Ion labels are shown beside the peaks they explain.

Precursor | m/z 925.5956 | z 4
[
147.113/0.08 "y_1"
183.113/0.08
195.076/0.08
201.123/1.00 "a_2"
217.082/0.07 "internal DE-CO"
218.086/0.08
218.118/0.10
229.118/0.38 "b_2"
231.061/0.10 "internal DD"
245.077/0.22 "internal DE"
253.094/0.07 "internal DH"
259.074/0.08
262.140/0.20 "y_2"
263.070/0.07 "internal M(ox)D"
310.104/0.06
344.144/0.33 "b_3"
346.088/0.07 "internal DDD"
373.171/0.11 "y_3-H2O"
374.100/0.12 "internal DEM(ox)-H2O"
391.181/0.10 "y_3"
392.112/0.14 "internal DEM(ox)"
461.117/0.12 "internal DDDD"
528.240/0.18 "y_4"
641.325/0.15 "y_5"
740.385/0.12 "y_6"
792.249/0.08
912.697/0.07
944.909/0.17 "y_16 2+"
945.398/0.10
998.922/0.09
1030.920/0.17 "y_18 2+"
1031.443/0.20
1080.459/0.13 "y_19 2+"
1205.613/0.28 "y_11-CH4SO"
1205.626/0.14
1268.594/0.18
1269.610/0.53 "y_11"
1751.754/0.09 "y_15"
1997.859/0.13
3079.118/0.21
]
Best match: DLDEM(ox)DDDDDDDDVGDHDDDHPGM(ox)EVVLHEDK (probable, 90%)
Chemical formula: C145H211N39O71S2 | Precursor error: -0.2 ppm | Cleavages seen: 13 of 31 | Protein match: 116 kDa U5 small nuclear ribonucleoprotein component (EFTUD2, Q15029) | Location: 32-63 | Taxon: Homo sapiens | Observed mass: 3698.353 Da

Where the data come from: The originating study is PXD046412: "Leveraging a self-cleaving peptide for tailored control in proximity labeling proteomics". The sample is from Homo sapiens. Recorded for this sample: material: cells; extract: streptavidin pull-down of biotinylated proteins. enzyme=trypsin. The data come from Q Exactive HF. Peaks come from MaxQuant's processed lists, in which most multiply charged fragments are given as 1+.